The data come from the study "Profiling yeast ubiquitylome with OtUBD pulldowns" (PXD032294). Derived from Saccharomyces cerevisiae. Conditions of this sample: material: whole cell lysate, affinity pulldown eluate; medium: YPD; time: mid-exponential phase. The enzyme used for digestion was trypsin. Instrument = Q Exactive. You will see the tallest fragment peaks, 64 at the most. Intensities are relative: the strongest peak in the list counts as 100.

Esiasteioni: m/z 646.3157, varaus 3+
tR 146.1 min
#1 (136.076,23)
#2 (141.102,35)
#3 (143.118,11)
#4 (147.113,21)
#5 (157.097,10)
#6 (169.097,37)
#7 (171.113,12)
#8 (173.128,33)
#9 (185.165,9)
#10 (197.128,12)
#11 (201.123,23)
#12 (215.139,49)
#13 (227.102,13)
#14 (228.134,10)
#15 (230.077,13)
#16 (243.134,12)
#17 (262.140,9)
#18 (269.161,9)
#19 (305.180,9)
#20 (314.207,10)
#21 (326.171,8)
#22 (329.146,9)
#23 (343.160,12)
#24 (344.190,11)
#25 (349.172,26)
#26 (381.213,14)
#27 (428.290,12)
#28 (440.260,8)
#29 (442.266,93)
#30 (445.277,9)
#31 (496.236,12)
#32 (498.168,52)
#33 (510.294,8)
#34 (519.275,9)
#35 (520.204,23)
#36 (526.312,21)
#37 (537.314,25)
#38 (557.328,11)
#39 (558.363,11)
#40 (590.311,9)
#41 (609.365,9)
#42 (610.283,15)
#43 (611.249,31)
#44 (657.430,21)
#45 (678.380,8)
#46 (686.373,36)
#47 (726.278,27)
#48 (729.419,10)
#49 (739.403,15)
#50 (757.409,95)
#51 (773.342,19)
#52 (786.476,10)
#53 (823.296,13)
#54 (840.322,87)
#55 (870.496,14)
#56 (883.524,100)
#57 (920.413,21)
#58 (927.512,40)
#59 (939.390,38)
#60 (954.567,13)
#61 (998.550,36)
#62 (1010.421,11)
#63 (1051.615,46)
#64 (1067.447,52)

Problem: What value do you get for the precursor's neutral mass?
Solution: 1935.925 Da. Working: subtract the proton mass 1.00728 from the m/z, then multiply by 3.

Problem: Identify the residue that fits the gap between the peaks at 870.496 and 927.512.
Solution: The interval measures 57.016 and matches glycine (G), residue mass 57.021.

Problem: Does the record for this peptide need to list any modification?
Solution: Affirmative: methylthio (MMTS) blocking on C15.

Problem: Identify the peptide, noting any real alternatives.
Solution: KLDSLEALGAVNDIC[Methylthio]SDK 99%

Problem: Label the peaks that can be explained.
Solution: 757.41 is b7; 840.32 is y7; 1067.45 is y10; 498.17 is y4; 215.14 is int(LE-CO); 927.51 is b9; 939.39 is y8; 686.37 is b6; 998.55 is b10; 173.13 is int(SL-CO); 611.25 is y5; 726.28 is y6; 349.17 is y3; 201.12 is int(SL); 147.11 is y1; 739.40 is b7-H2O; 870.50 is b8; 823.30 is y7-NH3; 230.08 is int(ND); 343.16 is int(NDI); 171.11 is int(LG); 243.13 is int(LE); 143.12 is int(LG-CO); 557.33 is b5; 1010.42 is y9; 228.13 is int(GAV); 329.15 is int(VND); 262.14 is y2

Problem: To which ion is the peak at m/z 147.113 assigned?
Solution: That's y1 at m/z 147.113, in other words the last residue (K), charge 1+.

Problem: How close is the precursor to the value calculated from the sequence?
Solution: We calculate m/z 646.3167, so the error is -1.5 ppm.

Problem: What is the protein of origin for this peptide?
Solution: Sodium/potassium exporting P-type ATPase 1 (ENA1, P13587), residues 353 to 370 (not unique: other genes encoding it, 2).

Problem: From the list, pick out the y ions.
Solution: y1, y2, y3, y4, y5, y6, y7, y8, y9 and y10.